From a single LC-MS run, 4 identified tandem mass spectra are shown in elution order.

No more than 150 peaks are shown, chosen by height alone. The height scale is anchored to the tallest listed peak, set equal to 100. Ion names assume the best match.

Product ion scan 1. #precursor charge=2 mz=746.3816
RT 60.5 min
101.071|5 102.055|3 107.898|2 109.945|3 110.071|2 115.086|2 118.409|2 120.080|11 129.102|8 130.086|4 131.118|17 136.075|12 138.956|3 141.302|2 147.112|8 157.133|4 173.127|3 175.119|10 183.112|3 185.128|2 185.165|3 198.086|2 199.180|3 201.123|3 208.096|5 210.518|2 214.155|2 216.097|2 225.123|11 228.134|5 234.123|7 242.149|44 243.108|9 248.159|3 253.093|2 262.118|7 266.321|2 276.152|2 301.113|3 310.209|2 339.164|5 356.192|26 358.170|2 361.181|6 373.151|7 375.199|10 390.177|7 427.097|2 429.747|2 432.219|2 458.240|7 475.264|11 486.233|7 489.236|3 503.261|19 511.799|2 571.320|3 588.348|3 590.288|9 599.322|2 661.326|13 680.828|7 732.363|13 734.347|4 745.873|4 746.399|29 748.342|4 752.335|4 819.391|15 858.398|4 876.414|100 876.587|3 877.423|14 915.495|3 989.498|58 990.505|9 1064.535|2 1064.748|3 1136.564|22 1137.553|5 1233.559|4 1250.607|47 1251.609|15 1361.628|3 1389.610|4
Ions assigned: [(876.414, "y9"), (989.498, "y10"), (1250.607, "y12"), (242.149, "b2"), (356.192, "b3"), (1136.564, "y11"), (503.261, "b4"), (819.391, "y8"), (1251.609, "y12 M+1"), (877.423, "y9 M+1"), (732.363, "y7"), (661.326, "y6"), (120.080, "F immonium"), (225.123, "b2-17"), (475.264, "a4"), (175.119, "y1"), (375.199, "internal NFL"), (990.505, "y10 M+1"), (590.288, "y5"), (243.108, "internal QN"), (262.118, "internal NF"), (390.177, "internal QNF"), (486.233, "b4-17"), (234.123, "internal NF-28"), (680.828, "y13-18^2"), (361.181, "y3"), (339.164, "b3-17"), (101.071, "Q immonium"), (858.398, "y9-18"), (489.236, "y4"), (1361.628, "y13-17"), (102.055, "E immonium"), (358.170, "y7-17^2"), (432.219, "internal NFLG"), (599.322, "b5-17"), (214.155, "a2"), (198.086, "internal GSA-18"), (216.097, "internal GSA")]
Interpretation: IQNFLGSAATQGER, 99%
Mods: none; Observed mass: 1490.749 Da

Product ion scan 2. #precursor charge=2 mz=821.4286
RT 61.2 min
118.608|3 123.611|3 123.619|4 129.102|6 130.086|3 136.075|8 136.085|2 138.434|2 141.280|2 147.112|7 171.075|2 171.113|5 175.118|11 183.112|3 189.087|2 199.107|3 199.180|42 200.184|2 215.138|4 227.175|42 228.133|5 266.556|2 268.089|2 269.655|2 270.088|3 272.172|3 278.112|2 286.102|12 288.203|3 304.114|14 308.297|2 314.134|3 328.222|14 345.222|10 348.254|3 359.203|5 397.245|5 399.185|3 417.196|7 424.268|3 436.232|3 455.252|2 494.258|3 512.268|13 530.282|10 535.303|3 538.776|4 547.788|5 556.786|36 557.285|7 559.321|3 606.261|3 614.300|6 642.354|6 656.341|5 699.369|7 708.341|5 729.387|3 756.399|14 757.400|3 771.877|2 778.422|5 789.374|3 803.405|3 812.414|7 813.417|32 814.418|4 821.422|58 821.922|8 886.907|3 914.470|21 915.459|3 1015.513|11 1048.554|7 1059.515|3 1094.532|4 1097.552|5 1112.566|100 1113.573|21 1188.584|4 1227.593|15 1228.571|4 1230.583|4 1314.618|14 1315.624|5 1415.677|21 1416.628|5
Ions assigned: [(1112.566, "y12"), (821.422, "p^2"), (227.175, "b2"), (199.180, "a2"), (556.786, "y12^2"), (813.417, "y9"), (1113.573, "y12 M+1"), (1415.677, "y15"), (914.470, "y10"), (1227.593, "y13"), (1314.618, "y14"), (304.114, "internal TSD"), (328.222, "b3"), (756.399, "y8"), (512.268, "b5-18"), (286.102, "internal TSD-18"), (175.118, "y1"), (1015.513, "y11"), (530.282, "b5"), (345.222, "y3"), (821.922, "p^2 M+1"), (417.196, "internal LTSD"), (557.285, "y12^2 M+1"), (812.414, "p-18^2"), (699.369, "y7"), (614.300, "y13^2"), (642.354, "y6"), (1097.552, "b12"), (397.245, "b4-18"), (708.341, "y15^2"), (1315.624, "y14 M+1"), (547.788, "y12-18^2"), (171.113, "internal GL"), (814.418, "y9 M+1"), (215.138, "internal LT"), (314.134, "internal DPT"), (199.107, "internal PT"), (757.400, "y8 M+1"), (288.203, "y2"), (200.184, "a2 M+1"), (171.075, "internal TS-18"), (189.087, "internal TS")]
Interpretation: LLTSDPTTGGGPAEGLR, 99%
Mods: none; Observed mass: 1640.843 Da

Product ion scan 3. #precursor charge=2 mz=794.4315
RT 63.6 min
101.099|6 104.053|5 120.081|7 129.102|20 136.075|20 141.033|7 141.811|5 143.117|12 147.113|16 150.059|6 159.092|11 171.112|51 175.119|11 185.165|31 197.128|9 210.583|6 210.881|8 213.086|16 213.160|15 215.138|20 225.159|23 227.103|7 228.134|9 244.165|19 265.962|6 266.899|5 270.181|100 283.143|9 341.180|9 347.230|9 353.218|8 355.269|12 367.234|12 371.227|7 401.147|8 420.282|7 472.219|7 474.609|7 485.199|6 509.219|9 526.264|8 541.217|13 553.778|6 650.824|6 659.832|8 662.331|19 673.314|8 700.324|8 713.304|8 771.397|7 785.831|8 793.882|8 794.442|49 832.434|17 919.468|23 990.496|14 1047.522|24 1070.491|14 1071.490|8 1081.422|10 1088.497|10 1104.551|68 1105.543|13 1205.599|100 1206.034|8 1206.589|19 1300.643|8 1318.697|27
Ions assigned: [(1205.599, "y13"), (270.181, "b3"), (1104.551, "y12"), (171.112, "b2"), (185.165, "internal VI-28"), (1318.697, "y14"), (1047.522, "y11"), (919.468, "y9"), (129.102, "y1-18"), (215.138, "internal IT"), (662.331, "y6"), (832.434, "y8"), (147.113, "y1"), (213.160, "internal VI"), (990.496, "y10"), (143.117, "a2"), (347.230, "y3"), (228.134, "internal GIG"), (197.128, "internal IT-18"), (659.832, "y14^2"), (371.227, "internal VITG")]
Interpretation: VAVITGGASGIGEETVK, 99%
Mods: none; Organism: Marchantia polymorpha; Observed mass: 1586.848 Da

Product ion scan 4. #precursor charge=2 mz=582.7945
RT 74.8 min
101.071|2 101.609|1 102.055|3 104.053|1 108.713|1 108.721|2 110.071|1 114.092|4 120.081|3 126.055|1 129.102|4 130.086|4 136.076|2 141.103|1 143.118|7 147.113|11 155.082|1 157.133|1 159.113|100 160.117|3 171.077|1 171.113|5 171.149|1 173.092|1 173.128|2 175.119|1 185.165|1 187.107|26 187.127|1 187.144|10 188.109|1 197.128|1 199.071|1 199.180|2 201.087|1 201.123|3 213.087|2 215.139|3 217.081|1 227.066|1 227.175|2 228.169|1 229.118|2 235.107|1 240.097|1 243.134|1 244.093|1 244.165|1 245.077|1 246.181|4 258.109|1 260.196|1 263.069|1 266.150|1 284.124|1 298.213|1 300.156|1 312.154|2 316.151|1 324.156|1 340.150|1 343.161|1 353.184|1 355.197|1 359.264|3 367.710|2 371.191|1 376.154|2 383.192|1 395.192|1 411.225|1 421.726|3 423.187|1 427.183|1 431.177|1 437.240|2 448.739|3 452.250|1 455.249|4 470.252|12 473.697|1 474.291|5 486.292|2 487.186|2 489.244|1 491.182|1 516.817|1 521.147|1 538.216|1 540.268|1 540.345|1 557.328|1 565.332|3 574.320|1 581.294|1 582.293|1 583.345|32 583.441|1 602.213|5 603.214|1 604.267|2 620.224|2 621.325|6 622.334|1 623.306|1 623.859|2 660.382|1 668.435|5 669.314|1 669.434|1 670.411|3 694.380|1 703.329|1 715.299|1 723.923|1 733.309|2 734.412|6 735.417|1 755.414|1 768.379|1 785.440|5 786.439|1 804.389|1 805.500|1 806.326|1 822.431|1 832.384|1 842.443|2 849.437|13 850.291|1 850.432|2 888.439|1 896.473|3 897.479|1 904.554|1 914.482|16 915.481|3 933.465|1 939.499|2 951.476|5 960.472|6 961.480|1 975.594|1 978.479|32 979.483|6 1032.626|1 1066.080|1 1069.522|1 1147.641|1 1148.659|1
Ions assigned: [(159.113, "a2"), (978.479, "y8"), (187.107, "b2"), (914.482, "y8-64"), (849.437, "y7"), (147.113, "y1"), (734.412, "y6"), (621.325, "y5"), (960.472, "y8-18"), (979.483, "y8 M+1"), (474.291, "y4"), (785.440, "y7-64"), (129.102, "y1-18"), (246.181, "y2"), (130.086, "y1-17"), (201.123, "internal VE-28"), (915.481, "y8-64 M+1"), (160.117, "a2 M+1"), (102.055, "E immonium"), (670.411, "y6-64"), (359.264, "y3"), (376.154, "internal DLM(+15.99)"), (229.118, "internal VE"), (367.710, "y6^2"), (245.077, "internal ED"), (491.182, "internal DLM(+15.99)D"), (316.151, "b3"), (263.069, "internal M(+15.99)D"), (557.328, "y5-64"), (735.417, "y6 M+1"), (431.177, "b4"), (227.066, "internal ED-18"), (961.480, "y8-18 M+1"), (217.081, "internal ED-28"), (786.439, "y7-64 M+1"), (622.334, "y5 M+1"), (188.109, "b2 M+1"), (104.053, "M immonium"), (228.169, "y2-18"), (806.326, "b7")]
Interpretation: SVEDLM(+15.99)DLVK, 99%
Mods: oxidation on M6; Observed mass: 1163.574 Da

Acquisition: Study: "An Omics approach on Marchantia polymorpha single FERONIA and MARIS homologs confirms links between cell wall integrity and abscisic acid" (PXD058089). The sample is from Marchantia polymorpha. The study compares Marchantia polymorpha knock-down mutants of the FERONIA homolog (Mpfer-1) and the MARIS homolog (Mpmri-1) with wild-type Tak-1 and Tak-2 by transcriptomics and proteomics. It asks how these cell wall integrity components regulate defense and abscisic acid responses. Sample details: run type: fraction series; material: thallus with rhizoids; pooled conditions: Tak-1, Tak-2, Mpfer-1, Mpmri-1; extract: strong cation exchange fractionation; fraction: SCX fraction 5. Proteins were subjected to digestion with trypsin. Recorded with HCD fragmentation (instrument: Q Exactive Plus).